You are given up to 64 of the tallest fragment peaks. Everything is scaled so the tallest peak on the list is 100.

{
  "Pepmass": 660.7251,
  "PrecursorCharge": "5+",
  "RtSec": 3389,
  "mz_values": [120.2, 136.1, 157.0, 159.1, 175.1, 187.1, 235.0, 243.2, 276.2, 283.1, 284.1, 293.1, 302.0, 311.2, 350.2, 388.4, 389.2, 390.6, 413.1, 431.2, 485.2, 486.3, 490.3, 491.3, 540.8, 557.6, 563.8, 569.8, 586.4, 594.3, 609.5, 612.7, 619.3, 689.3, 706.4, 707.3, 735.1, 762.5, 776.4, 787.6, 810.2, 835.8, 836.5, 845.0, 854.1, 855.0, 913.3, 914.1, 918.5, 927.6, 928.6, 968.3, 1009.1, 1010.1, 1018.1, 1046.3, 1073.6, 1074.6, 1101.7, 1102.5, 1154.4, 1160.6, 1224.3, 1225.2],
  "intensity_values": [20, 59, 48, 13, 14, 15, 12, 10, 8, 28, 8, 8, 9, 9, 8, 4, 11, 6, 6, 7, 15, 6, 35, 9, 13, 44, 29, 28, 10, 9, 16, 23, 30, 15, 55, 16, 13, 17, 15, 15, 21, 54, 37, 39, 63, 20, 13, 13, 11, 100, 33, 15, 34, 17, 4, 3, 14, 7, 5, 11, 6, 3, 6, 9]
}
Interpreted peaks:
- 175.1: y1
- 276.2: y2
- 389.2: y3
- 490.3: y4
- 619.3: y5
- 706.4: y6
- 968.3: y8
- 1154.4: y10
- 390.6: b7^2+
- 540.8: b14^3+
- 854.1: b15^2+
- 569.8: b15^3+
- 927.6: b16^2+
- 1073.6: b18^2+
- 1102.5: b19^2+
- 735.1: b19^3+
- 1224.3: b21^2+
- 157.0: y1-18
- 762.5: b7-18
- 845.0: b15-18^2+
- 918.5: b16-18^2+
- 689.3: b12^2+ or y6-17
- 1009.1: b17^2+ or b26^3+
- 120.2: imm. F
- 136.1: imm. Y
- 491.3: y4 13C
- 707.3: y6 13C
Assignment: RALSSQHQARIEIESFYEGEDFSETLTR (confidence 0.99)
PTMs: none; Explained intensity: 56%; Protein: Endoplasmic reticulum chaperone BiP (HSPA5, P11021); Position in protein: 297-324; Organism: Homo sapiens

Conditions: Species of origin: Homo sapiens. Sample conditions: strain: MDA-MB-231; material: cell lysate; treatment: plated on fibrillar type I collagen; time: 90 min on collagen; extract: anti-GFP immunoprecipitation (GFP-Trap), on-bead digest. Digestion protease: trypsin. Spectra from Orbitrap Fusion, fragmentation method HCD. Expect fragment mass errors of up to 0.5 m/z.